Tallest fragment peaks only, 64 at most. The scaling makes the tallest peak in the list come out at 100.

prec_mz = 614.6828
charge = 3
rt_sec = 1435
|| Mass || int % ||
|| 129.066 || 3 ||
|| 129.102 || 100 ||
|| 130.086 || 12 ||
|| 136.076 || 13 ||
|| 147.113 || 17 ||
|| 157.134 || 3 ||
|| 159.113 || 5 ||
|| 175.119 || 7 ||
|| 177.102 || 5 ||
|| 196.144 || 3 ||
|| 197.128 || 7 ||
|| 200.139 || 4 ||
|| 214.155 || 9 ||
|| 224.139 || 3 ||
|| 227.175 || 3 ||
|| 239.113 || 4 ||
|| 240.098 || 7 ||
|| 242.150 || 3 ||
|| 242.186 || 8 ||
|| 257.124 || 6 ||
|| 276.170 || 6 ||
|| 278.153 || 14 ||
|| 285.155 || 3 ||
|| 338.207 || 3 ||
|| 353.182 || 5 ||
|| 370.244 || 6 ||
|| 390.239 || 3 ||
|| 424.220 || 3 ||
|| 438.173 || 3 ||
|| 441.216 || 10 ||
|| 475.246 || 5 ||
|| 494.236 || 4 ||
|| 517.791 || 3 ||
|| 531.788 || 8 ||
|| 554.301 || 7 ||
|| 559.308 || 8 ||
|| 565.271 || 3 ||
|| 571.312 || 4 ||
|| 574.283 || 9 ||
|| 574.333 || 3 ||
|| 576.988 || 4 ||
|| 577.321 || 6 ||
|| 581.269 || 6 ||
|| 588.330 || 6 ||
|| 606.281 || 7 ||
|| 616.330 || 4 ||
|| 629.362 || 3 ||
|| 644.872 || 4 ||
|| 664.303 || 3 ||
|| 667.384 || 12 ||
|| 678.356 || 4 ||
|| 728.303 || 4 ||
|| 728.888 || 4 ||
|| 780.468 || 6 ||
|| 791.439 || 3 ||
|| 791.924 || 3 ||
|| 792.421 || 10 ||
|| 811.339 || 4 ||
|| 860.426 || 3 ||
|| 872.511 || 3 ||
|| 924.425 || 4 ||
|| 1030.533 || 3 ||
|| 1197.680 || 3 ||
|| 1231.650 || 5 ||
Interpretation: IKQQIAENHIILYMK (confidence 99%)
Formula: C84H140N22O22S | Calculated mass: 1841.0233 Da | Precursor mass error: +1.8 ppm | Share of listed intensity explained: 59% | Cleavages seen: 10 of 14 | From protein: Glutaredoxin (VSAL_I1859, B6ENQ0) | Taxon: Aliivibrio salmonicida | Neutral mass: 1841.027 Da
Ion assignments: 147.113 y1+, 278.153 y2+, 441.216 y3+, 554.301 y4+, 667.384 y5+, 780.468 y6+, 1231.650 y10+, 616.330 y10++, 576.988 y14+++, 242.186 b2+, 370.244 b3+, 531.788 b9++, 588.330 b10++, 644.872 b11++, 129.102 y1-H2O+, 130.086 y1-NH3+, 791.924 y13-H2O++, 792.421 y13-NH3++, 390.239 internal ILY, 494.236 internal ENHI, 136.076 imm Y, 577.321 y14+++ M+1

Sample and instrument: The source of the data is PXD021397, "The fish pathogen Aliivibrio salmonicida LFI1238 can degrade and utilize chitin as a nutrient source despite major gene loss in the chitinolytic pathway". organism=Aliivibrio salmonicida LFI1238. The study tests whether the fish pathogen Aliivibrio salmonicida LFI1238 can degrade and use chitin despite gene decay in its chitinolytic pathway. Proteomics was done on cultures grown on beta-chitin as the sole carbon source, split into supernatant, cell pellet and substrate-bound fractions, to detect the chitinase and lytic polysaccharide monooxygenases. Experimental condition: strain: LFI1238; medium: minimal medium with 1% beta-chitin as sole carbon source; time: mid-exponential phase. Proteins were proteolysed with trypsin. Note that the data were acquired on Q Exactive with HCD fragmentation.